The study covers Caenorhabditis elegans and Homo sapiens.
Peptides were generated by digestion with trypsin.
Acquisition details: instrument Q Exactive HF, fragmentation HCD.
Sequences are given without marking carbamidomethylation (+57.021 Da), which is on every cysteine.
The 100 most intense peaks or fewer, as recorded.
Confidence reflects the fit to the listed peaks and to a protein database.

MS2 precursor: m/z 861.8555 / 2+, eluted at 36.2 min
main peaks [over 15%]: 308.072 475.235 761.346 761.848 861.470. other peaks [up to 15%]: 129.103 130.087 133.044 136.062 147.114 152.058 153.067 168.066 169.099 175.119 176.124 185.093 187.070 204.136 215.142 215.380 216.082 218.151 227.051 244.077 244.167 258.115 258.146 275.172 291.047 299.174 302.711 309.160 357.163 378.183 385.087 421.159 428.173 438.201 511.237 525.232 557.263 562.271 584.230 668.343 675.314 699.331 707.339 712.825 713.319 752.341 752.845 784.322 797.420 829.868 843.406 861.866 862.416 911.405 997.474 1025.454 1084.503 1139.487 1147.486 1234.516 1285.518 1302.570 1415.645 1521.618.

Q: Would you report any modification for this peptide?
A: Yep: oxidation on M2.

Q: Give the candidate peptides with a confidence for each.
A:
1. CM[Oxidation]LYNNPDHSPCAK - 99%

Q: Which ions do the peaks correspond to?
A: 475.235 y4; 308.072 b2; 911.405 y8; 421.159 b3; 147.114 y1; 699.331 y6; 129.103 y1-H2O; 357.163 b3-CH4SO; 562.271 y5; 244.077 b2-CH4SO; 1302.570 y11; 1139.487 y10; 1415.645 y12; 1025.454 y9; 861.866 p++; 130.087 y1-NH3; 378.183 y3; 584.230 b4; 1285.518 y11-NH3; 218.151 y2; 133.044 a1

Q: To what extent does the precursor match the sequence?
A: The error is +0.3 ppm, given a calculated m/z of 861.8553.

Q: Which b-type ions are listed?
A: b2, b3 and b4.